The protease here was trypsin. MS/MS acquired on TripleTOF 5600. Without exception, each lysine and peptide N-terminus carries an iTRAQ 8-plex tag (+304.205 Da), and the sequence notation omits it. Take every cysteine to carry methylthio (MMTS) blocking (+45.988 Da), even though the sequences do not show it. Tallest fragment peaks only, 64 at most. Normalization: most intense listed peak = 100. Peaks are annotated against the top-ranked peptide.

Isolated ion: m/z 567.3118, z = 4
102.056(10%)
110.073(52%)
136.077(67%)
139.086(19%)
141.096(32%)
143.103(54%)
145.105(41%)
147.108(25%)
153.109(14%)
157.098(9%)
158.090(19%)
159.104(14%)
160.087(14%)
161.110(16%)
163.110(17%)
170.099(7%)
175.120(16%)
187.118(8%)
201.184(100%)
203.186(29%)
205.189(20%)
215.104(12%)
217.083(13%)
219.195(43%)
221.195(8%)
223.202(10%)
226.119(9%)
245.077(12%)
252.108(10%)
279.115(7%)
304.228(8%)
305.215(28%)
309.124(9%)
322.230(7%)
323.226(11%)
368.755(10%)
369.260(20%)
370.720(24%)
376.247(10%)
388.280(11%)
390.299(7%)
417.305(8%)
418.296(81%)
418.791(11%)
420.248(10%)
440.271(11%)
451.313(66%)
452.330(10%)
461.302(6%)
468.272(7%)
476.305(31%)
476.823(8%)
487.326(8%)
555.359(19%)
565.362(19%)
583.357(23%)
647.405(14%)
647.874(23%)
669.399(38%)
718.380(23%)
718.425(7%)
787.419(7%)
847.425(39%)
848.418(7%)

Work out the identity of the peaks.
y1 = 451.313 | y2 = 565.362 | b1 2+ = 369.260 | b2 2+ = 418.791 | b3 2+ = 476.305 | b5 2+ = 583.357 | b6 2+ = 647.874 | imm(Y) = 136.077

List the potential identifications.
KVDVDEYDENK
ID confidence: 99%

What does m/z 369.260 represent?
The ion observed at m/z 369.260 is b1 2+. It represents the first residue (K), charge 2+.

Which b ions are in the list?
b1, b2, b3, b5 and b6.

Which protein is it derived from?
Actin-related protein 2/3 complex subunit 5 (ARPC5, O15511), residues 13 to 23.

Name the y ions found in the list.
y1 and y2.